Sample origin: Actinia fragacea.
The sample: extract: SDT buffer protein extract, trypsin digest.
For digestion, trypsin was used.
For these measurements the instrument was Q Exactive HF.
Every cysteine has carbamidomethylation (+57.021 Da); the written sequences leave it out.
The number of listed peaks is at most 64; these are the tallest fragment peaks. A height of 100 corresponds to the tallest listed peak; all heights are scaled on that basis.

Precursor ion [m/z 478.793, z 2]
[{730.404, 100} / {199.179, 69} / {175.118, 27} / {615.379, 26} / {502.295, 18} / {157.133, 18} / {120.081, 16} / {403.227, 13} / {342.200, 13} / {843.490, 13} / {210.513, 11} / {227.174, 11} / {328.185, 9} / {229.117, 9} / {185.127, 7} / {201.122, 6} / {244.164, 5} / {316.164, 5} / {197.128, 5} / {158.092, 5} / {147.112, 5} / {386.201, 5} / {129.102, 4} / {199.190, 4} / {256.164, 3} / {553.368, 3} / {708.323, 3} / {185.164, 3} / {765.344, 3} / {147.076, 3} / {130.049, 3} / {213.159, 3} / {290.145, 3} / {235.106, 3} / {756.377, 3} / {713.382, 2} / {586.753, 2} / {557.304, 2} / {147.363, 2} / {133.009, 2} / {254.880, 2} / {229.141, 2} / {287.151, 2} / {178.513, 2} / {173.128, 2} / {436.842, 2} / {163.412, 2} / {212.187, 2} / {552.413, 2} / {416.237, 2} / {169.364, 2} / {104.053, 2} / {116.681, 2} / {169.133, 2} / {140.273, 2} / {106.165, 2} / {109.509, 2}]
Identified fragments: 158.092 = y1-17; 175.118 = y1; 185.164 = internal LV-28; 199.179 = a2; 201.122 = internal ID-28; 213.159 = internal LV; 227.174 = b2; 229.117 = internal ID; 290.145 = y2; 328.185 = internal DLV; 342.200 = b3; 386.201 = y3-17; 403.227 = y3; 502.295 = y4; 615.379 = y5; 713.382 = y6-17; 730.404 = y6; 843.490 = y7
Match: LIDLVLDR
P(correct): 0.99
Molecular formula: C43H77N11O13
Calculated mass: 955.5702 Da
Backbone bonds with an ion: 7 of 7
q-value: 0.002
Precursor neutral mass: 955.571 Da
Cleavage: one end was not made by the enzyme